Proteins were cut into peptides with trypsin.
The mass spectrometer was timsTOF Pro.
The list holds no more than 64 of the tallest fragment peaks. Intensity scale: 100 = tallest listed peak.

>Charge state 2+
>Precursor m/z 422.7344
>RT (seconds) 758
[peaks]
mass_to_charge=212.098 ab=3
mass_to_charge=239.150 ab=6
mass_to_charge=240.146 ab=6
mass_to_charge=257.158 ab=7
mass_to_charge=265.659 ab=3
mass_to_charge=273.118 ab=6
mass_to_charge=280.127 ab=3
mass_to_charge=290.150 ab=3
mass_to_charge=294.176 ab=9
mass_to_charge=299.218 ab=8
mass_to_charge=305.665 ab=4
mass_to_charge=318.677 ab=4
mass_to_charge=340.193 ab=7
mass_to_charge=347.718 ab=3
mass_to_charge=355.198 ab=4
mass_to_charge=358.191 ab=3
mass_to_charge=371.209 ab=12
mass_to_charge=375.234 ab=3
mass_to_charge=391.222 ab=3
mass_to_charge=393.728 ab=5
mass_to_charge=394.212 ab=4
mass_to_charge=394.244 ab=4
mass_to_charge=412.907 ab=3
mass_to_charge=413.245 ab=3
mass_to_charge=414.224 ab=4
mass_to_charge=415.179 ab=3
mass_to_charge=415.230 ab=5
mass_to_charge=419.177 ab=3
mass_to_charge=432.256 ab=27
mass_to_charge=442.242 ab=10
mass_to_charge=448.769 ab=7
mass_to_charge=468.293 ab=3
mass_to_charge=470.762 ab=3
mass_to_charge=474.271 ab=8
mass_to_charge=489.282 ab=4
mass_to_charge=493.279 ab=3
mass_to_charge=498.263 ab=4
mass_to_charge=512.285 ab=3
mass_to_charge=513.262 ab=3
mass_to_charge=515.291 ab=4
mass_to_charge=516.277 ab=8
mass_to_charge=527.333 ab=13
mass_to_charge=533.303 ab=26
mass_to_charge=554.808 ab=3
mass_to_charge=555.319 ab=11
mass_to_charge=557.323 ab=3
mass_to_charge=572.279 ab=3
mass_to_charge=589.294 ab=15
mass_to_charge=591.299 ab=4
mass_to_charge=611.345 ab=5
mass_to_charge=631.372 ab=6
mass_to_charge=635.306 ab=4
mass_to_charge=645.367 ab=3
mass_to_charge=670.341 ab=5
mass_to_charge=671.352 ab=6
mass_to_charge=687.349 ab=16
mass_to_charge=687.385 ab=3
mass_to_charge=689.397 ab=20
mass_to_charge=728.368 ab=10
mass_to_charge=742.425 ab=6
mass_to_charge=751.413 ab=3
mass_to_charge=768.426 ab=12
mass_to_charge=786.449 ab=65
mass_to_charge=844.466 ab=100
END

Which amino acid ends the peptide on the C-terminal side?
That is arginine (R).

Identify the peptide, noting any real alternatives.
VRDAIDR - 98%

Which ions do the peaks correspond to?
y2 +DR = 290.150 | y4 +AI = 474.271 | y5 +D = 589.294 | b3 +VRD = 371.209 | b4 +A = 442.242 | b5 +I = 555.319 | b6 +D = 670.341 | y2-NH3 = 273.118 | y5-NH3 = 572.279 | y6-NH3 = 728.368 | b2-NH3 = 239.150 | a5 = 527.333 | parent-NH3++ = 414.224 | parent = 844.466